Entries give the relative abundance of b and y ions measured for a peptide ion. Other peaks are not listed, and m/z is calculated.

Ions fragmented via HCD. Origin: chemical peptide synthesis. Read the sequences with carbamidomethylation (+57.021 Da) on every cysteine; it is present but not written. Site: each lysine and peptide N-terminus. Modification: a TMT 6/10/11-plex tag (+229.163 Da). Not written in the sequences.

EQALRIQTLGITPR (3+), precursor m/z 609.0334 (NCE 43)
175.119 : 73 = y1
272.172 : 60 = y2
359.213 : 47 = b1
373.219 : 16 = y3
414.250 : 27 = b5(2+)
470.793 : 4 = b6(2+)
486.303 : 9 = y4
487.271 : 65 = b2
534.822 : 15 = b7(2+)
543.325 : 47 = y5
558.308 : 100 = b3
577.854 : 3 = y10(2+)
585.346 : 24 = b8(2+)
634.396 : 4 = y11(2+)
641.888 : 17 = b9(2+)
656.409 : 29 = y6
669.914 : 5 = y12(2+)
670.398 : 81 = b10(2+)
671.393 : 75 = b4
726.940 : 11 = b11(2+)
733.944 : 9 = y13(2+)
757.457 : 27 = y7
777.464 : 5 = b12(2+)
825.991 : 4 = b13(2+)
827.494 : 8 = b5
885.515 : 19 = y8
998.599 : 11 = y9
1169.684 : 1 = b8
1267.784 : 5 = y11
1339.790 : 3 = b10

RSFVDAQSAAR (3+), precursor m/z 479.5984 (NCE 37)
175.119 : 27 = y1
193.639 : 8 = b1(2+)
237.155 : 6 = b2(2+)
246.156 : 2 = y2
310.690 : 7 = b3(2+)
317.193 : 6 = y3
360.224 : 4 = b4(2+)
404.225 : 33 = y4
417.737 : 100 = b5(2+)
453.256 : 8 = b6(2+)
517.285 : 23 = b7(2+)
532.284 : 14 = y5
560.801 : 21 = b8(2+)
596.320 : 13 = b9(2+)
603.321 : 55 = y6
631.838 : 3 = b10(2+)
718.348 : 19 = y7
834.467 : 4 = b5
964.485 : 3 = y9

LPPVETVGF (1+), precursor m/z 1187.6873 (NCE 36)
223.108 : 5 = y2
322.176 : 2 = y3
343.254 : 100 = b1
423.224 : 87 = y4
440.307 : 28 = b2
636.428 : 11 = b4
748.388 : 8 = y7
765.471 : 23 = b5
845.440 : 100 = y8
866.518 : 13 = b6
965.587 : 4 = b7
1022.608 : 2 = b8

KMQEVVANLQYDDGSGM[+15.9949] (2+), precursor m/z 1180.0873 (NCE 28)
166.053 : 16 = y1
223.075 : 22 = y2
310.107 : 21 = y3
367.128 : 18 = y4
482.155 : 25 = y5
597.182 : 31 = y6
679.897 : 54 = b8(2+)
718.469 : 13 = b2
736.439 : 54 = b9(2+)
760.245 : 53 = y7
800.468 : 100 = b10(2+)
846.527 : 14 = b3
882.000 : 35 = b11(2+)
888.304 : 29 = y8
939.513 : 56 = b12(2+)
975.570 : 31 = b4
997.027 : 100 = b13(2+)
1001.388 : 11 = y9
1025.538 : 22 = b14(2+)
1069.054 : 29 = b15(2+)
1074.638 : 49 = b5
1097.564 : 22 = b16(2+)
1115.431 : 10 = y10
1173.707 : 83 = b6
1186.468 : 10 = y11
1244.744 : 49 = b7
1358.787 : 32 = b8
1471.871 : 32 = b9
1599.929 : 19 = b10

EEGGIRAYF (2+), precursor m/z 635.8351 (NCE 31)
166.086 : 17 = y1
329.150 : 31 = y2
359.213 : 39 = b1
436.245 : 92 = b6(2+)
471.764 : 28 = b7(2+)
488.255 : 39 = b2
545.277 : 11 = b3
553.296 : 100 = b8(2+)
602.298 : 55 = b4
715.382 : 35 = b5
726.393 : 7 = y6
783.415 : 57 = y7
912.457 : 64 = y8

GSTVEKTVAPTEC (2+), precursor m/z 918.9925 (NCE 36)
179.048 : 11 = y1
287.192 : 6 = b1
308.091 : 7 = y2
374.224 : 6 = b2
409.139 : 5 = y3
475.271 : 9 = b3
506.192 : 36 = y4
530.824 : 15 = b6(2+)
574.340 : 9 = b4
577.229 : 12 = y5
581.348 : 46 = b7(2+)
630.882 : 75 = b8(2+)
666.400 : 100 = b9(2+)
703.382 : 11 = b5
714.927 : 4 = b10(2+)
765.451 : 13 = b11(2+)
829.972 : 20 = b12(2+)
1060.640 : 5 = b6
1134.603 : 3 = y8
1161.688 : 7 = b7
1260.756 : 8 = b8
1263.645 : 1 = y9
1331.793 : 10 = b9

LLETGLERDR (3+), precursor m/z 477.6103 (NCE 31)
175.119 : 61 = y1
223.627 : 26 = y3(2+)
288.148 : 3 = y4(2+)
290.146 : 7 = y2
343.254 : 19 = b1
344.690 : 3 = y5(2+)
373.201 : 6 = y6(2+)
423.725 : 100 = y7(2+)
446.247 : 2 = y3
456.338 : 33 = b2
488.246 : 3 = y8(2+)
544.788 : 17 = y9(2+)
571.343 : 6 = b8(2+)
575.290 : 4 = y4
585.381 : 70 = b3
628.856 : 91 = b9(2+)
686.429 : 8 = b4
743.450 : 31 = b5
745.395 : 3 = y6
846.443 : 2 = y7
856.534 : 6 = b6
975.485 : 1 = y8
985.577 : 8 = b7

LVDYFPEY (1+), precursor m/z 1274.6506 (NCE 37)
343.254 : 23 = b1
408.177 : 3 = y3
442.323 : 11 = b2
557.350 : 100 = b3
720.413 : 22 = b4
867.481 : 5 = b5

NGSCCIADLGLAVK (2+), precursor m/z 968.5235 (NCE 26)
344.213 : 13 = b1
376.276 : 100 = y1
401.235 : 6 = b2
475.344 : 28 = y2
488.267 : 9 = b3
546.381 : 33 = y3
648.297 : 7 = b4
659.465 : 9 = y4
716.487 : 36 = y5
808.328 : 9 = b5
829.571 : 88 = y6
921.412 : 23 = b6
944.598 : 17 = y7
992.449 : 17 = b7
1015.635 : 23 = y8
1107.476 : 88 = b8
1128.719 : 6 = y9
1220.560 : 21 = b9
1277.582 : 14 = b10
1288.750 : 7 = y10
1390.666 : 17 = b11
1448.780 : 6 = y11
1461.703 : 23 = b12
1535.812 : 4 = y12
1560.771 : 29 = b13
1592.834 : 6 = y13

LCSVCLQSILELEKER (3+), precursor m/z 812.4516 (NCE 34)
175.119 : 100 = y1
304.162 : 13 = y2
331.213 : 82 = y3(2+)
343.254 : 80 = b1
395.735 : 12 = y4(2+)
452.277 : 79 = y5(2+)
503.285 : 28 = b2
516.798 : 14 = y6(2+)
573.340 : 30 = y7(2+)
590.317 : 35 = b3
629.882 : 18 = y8(2+)
661.419 : 29 = y3
673.398 : 27 = y9(2+)
689.385 : 82 = b4
737.427 : 14 = y10(2+)
790.462 : 27 = y4
793.969 : 16 = y11(2+)
849.416 : 66 = b5
873.985 : 19 = y12(2+)
903.546 : 31 = y5
923.519 : 8 = y13(2+)
962.500 : 32 = b6
967.035 : 16 = y14(2+)
1032.589 : 36 = y6
1047.050 : 37 = y15(2+)
1066.597 : 7 = b14(2+)
1090.559 : 15 = b7
1131.118 : 41 = b15(2+)
1145.673 : 35 = y7
1177.591 : 18 = b8
1258.757 : 8 = y8
1290.675 : 4 = b9
1345.789 : 16 = y9
1473.847 : 4 = y10

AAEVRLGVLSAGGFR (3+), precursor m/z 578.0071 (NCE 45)
175.119 : 74 = y1
301.207 : 31 = b1
322.187 : 4 = y2
372.244 : 34 = b2
378.732 : 11 = b5(2+)
379.209 : 3 = y3
436.230 : 15 = y4
463.785 : 7 = b7(2+)
501.287 : 100 = b3
507.267 : 18 = y5
513.319 : 18 = b8(2+)
566.833 : 2 = y11(2+)
569.861 : 11 = b9(2+)
594.299 : 44 = y6
600.355 : 23 = b4
613.377 : 13 = b10(2+)
616.367 : 20 = y12(2+)
648.896 : 5 = b11(2+)
677.406 : 12 = b12(2+)
705.917 : 7 = b13(2+)
707.383 : 35 = y7
716.407 : 6 = y14(2+)
756.457 : 2 = b5
779.451 : 4 = b14(2+)
806.452 : 12 = y8
863.473 : 46 = y9
976.557 : 36 = y10